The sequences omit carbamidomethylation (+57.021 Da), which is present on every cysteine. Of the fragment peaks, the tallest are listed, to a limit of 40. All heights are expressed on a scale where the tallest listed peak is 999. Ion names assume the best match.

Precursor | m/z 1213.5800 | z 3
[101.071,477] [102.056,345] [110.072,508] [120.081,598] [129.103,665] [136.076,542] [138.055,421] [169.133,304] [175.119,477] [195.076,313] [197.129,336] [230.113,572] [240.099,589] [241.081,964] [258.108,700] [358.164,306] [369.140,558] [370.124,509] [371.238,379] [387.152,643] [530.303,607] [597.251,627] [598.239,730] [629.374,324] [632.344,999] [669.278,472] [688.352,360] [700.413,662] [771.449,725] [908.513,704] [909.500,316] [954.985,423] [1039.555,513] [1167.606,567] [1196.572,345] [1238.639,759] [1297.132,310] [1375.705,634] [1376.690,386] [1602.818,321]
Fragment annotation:
m/z 175.119: y1
m/z 530.303: y5
m/z 629.374: y6
m/z 700.413: y7
m/z 771.449: y8
m/z 908.513: y9
m/z 1039.555: y10
m/z 1167.606: y11
m/z 1238.639: y12
m/z 1375.705: y13
m/z 688.352: y13++
m/z 1602.818: y16
m/z 258.108: b2
m/z 387.152: b3
m/z 240.099: b2-H2O
m/z 241.081: b2-NH3
m/z 369.140: b3-H2O
m/z 370.124: b3-NH3
m/z 597.251: b5-H2O
m/z 598.239: b5-NH3
m/z 669.278: b6-NH3
m/z 101.071: a1
m/z 230.113: a2
m/z 358.164: internal ELD
m/z 102.056: immonium E
m/z 110.072: immonium H
m/z 120.081: immonium F
Match: QEELDAMTQALQEQDSAFGAVHAQMHAAVGQLGR picked at isotope +1 - 80%
Precursor neutral mass: 3637.718 Da (M+1 peak)

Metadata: The sample derives from Homo sapiens. Sample details: material: peripheral blood mononuclear cells; treatment: inflammatory stimulation; extract: nuclear proteins; method: Q Exactive LC-MS/MS. Proteins were proteolysed with trypsin. For these spectra the fragmentation method was HCD.